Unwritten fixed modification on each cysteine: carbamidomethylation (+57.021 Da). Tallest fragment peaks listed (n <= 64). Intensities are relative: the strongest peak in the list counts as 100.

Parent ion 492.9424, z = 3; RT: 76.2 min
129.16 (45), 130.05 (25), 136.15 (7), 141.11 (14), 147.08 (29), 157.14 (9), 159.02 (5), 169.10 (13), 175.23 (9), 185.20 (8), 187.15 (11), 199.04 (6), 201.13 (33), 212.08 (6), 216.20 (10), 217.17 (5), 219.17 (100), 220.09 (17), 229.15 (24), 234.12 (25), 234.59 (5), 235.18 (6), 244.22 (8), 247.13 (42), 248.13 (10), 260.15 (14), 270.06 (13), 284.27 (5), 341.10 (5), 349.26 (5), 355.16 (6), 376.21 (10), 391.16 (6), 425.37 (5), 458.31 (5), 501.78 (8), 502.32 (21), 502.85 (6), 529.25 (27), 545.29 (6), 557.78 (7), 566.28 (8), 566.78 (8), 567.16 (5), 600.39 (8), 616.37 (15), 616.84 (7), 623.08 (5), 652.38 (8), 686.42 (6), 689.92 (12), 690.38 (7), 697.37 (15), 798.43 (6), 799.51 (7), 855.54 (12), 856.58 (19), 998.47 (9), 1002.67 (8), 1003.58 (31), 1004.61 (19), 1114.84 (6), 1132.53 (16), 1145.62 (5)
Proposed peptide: VFVEFGPRPTLSK
How sure: 99%
Theoretical neutral mass: 1475.8136 Da
Error: -5.6 ppm
Explained intensity: 38%
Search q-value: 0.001
Protein: Uncharacterized protein (AB1Y20_006965, A0AB34J1V7)
Protein positions: 965-977
Species: Prymnesium parvum
Order not shown by the fragments: V1-F2, P9-L11
Assigned peaks:
129.16 y1-H2O
147.08 y1
216.20 y2-H2O
219.17 a2
229.15 b2-H2O
234.12 y2
234.59 y6+++
247.13 b2
501.78 y9++
545.29 y5
566.78 y10++
798.43 y7
855.54 y8
1002.67 y9

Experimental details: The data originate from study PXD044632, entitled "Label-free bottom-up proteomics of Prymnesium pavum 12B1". In terms of species, the sample is from Prymnesium parvum. Sample details: strain: 12B1; material: lyophilized cell pellet; extract: tryptic peptides (urea/SDS lysate). Digestion: trypsin. The measurements used Orbitrap Fusion as the mass spectrometer and HCD for fragmentation. Fragment masses are of low resolution, good to about 0.5 m/z.